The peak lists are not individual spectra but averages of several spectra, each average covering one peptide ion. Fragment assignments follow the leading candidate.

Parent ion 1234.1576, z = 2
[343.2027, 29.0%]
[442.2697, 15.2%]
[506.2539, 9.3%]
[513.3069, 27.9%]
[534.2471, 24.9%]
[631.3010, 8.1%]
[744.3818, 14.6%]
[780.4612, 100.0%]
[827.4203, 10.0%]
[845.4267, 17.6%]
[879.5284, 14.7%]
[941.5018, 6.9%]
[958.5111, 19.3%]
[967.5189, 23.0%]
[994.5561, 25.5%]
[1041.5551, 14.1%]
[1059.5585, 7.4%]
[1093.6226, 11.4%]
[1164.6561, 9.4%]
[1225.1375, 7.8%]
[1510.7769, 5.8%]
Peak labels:
y3 +PAR 343.2027
y4 +V 442.2697
y5 +A 513.3069
y8 +PAV 780.4612
y9 +V 879.5284
y10 +D 994.5561
y11 +V 1093.6226
y12 +A 1164.6561
y19(2+) 967.5189
b5 534.2471
b6 +P 631.3010
b7 +L 744.3818
b8 +T 845.4267
b9 +L 958.5111
b10 +T 1059.5585
b8-H2O 827.4203
b10-H2O 1041.5551
a5 506.2539
p-H2O(2+) 1225.1375
Matches:
* VASEFPLTLTDEAVDVPAVAVPAR [0.99]
Elemental formula: C111H179N27O36
Calculated monoisotopic mass: 2466.3006 Da
Intensity explained: 97%
Order taken from the database: V1-F5, D11-E12, P17-V19, P22-R24

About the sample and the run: Sampled organism(s): Zea mays. The experiment used CID for fragmentation.